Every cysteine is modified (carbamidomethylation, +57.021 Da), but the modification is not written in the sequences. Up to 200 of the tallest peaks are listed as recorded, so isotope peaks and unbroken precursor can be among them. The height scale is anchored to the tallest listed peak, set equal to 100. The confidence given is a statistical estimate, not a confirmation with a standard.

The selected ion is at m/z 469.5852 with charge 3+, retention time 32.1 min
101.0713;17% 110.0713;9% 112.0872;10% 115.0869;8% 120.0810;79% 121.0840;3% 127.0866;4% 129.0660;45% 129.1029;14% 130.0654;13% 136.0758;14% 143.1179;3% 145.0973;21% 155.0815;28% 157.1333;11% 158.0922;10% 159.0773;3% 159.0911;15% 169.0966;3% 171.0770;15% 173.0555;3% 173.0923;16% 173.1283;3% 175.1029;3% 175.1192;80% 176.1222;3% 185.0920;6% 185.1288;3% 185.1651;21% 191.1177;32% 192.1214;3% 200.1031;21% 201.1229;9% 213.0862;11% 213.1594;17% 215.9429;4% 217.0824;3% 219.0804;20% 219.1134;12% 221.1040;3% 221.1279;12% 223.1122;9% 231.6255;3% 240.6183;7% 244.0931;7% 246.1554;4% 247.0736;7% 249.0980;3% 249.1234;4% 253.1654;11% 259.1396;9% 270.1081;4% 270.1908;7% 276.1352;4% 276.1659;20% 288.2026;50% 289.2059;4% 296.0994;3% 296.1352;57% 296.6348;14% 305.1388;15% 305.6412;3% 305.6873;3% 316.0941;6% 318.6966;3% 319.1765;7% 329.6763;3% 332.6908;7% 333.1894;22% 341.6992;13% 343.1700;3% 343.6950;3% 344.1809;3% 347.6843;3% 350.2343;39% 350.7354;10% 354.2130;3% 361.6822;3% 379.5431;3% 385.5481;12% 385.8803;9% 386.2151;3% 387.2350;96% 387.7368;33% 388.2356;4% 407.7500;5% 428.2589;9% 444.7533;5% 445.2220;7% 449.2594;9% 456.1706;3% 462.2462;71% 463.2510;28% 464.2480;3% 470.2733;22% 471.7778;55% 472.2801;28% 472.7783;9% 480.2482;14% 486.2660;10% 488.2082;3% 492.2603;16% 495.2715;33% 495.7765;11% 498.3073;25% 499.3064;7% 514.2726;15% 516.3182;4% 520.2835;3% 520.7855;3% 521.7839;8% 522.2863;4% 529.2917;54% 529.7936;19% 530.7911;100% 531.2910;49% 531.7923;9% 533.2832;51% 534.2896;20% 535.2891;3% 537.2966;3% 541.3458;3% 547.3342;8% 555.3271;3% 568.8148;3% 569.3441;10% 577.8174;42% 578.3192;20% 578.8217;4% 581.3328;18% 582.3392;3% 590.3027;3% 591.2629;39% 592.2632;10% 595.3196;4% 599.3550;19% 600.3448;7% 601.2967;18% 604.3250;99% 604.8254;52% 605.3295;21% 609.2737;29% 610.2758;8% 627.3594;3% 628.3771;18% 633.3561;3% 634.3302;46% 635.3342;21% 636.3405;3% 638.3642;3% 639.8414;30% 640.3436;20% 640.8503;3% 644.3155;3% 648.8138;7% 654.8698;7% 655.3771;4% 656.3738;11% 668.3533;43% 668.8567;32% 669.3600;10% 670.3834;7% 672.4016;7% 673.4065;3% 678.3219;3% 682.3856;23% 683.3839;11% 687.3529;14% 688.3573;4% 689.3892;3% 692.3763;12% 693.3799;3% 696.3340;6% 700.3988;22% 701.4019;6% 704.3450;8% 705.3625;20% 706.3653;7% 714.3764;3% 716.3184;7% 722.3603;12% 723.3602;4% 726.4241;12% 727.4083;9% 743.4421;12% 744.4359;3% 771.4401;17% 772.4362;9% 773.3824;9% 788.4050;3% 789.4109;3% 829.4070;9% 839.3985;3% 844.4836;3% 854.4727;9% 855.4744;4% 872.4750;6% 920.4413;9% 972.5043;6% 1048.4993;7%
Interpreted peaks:
ion	m/z
y(1) +R	175.1192
y(2) +L	288.2026
y(4) +VE	516.3182
y(6)++ +TR	387.2350
y(7)++ +D	444.7533
y(8)++ +T	495.2715
y(9)++ +A	530.7911
y(10)++ +F	604.3250
y(11)++ +A	639.8414
y(12)++ +G	668.3533
b(2) +AG	129.0660
b(3) +A	200.1031
y(1)-NH3	158.0922
y(4)-H2O	498.3073
y(8)-H2O++	486.2660
y(9)-H2O++	521.7839
y(10)-H2O++	595.3196
a(2)	101.0713
internal GAF	276.1352
Imm-R-NH3	112.0872
Imm-F	120.0810
Imm-F M+1	121.0840
y(1) M+1	176.1222
y(2) M+1	289.2059
y(6)++ M+1	387.7368
y(6)++ M+2	388.2356
y(8)++ M+1	495.7765
y(4)-H2O M+1	499.3064
y(9)-H2O++ M+1	522.2863
y(9)++ M+1	531.2910
y(9)++ M+2	531.7923
y(10)++ M+1	604.8254
y(10)++ M+2	605.3295
y(11)++ M+1	640.3436
y(11)++ M+2	640.8503
y(12)++ M+1	668.8567
y(12)++ M+2	669.3600
Putative IDs:
#1 AGAFATDTRVELR, high
Formula: C60H99N19O20 | Mass error: +1.7 ppm | Cleavages seen: 10 of 12 | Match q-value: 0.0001 | From protein: CTP synthase (pyrG, Q0RFC7) | Taxon: Frankia alni | Observed mass: 1405.734 Da | Order not fixed by the main ion series: T8-R9, V10-E11
Likely also present: LRVETTATAWTR (3+), giving b(2) 270.1908, y(2) 276.1659, y(3) 462.2462, y(4) 533.2832, b(5) 599.3550, y(5) 634.3302, b(6) 700.3988, b(7) 771.4401

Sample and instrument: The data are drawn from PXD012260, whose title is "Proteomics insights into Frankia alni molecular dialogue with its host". Origin (species): Frankia alni ACN14a. Experimental condition: strain: ACN14a. The proteins had been digested by trypsin. What were the spectra measured on? Q Exactive.